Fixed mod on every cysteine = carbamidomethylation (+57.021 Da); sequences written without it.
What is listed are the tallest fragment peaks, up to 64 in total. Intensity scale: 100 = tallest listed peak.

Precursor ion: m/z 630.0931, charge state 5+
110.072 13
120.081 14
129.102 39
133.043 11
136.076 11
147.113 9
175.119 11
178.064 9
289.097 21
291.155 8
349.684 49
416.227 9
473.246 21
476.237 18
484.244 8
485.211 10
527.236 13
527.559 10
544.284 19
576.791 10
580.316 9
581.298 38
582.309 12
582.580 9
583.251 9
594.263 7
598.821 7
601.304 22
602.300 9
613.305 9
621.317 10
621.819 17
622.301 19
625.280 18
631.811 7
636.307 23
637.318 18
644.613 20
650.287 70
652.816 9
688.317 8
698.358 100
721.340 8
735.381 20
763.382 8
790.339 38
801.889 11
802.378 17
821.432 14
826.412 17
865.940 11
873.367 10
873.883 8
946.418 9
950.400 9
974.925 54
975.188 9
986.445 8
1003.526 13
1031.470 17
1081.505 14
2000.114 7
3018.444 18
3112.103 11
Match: RLGESCDHLHVCDPSQGLVCQPGAGPSGR [0.90]
Modifications: only the fixed ones
Molecular formula: C127H204N44O44S3
Calculated monoisotopic mass: 3145.4240 Da
Share of listed intensity explained: 50%
Cleavages seen: 13 of 28
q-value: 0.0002
Fragment ions:
110.07: imm. H
133.04: imm. C(cam)
175.12: y1
289.10: int(CQ)
349.68: y8 2+
416.23: y4
473.25: y5
485.21: y10-NH3 2+
527.24: b13 3+
544.28: y6
594.26: b10-H2O 2+
601.30: y7
650.29: b17 3+
652.82: b11 2+
698.36: y8
790.34: b13 2+
826.41: y9
873.37: b15-H2O 2+
873.88: b15-NH3 2+
946.42: b16 2+
974.93: b17 2+
986.45: y10
1031.47: b18 2+

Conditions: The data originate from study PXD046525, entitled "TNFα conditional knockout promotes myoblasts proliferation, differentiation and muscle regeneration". Sample organism: Mus musculus. Conditions of this sample: material: primary myoblasts; genotype: floxed control (Tnf flox); time: 2 days differentiation; extract: cytoplasmic protein fraction. The proteins were cleaved with trypsin. Mass spectrometer: Orbitrap Exploris 480. Fragmentation method: HCD.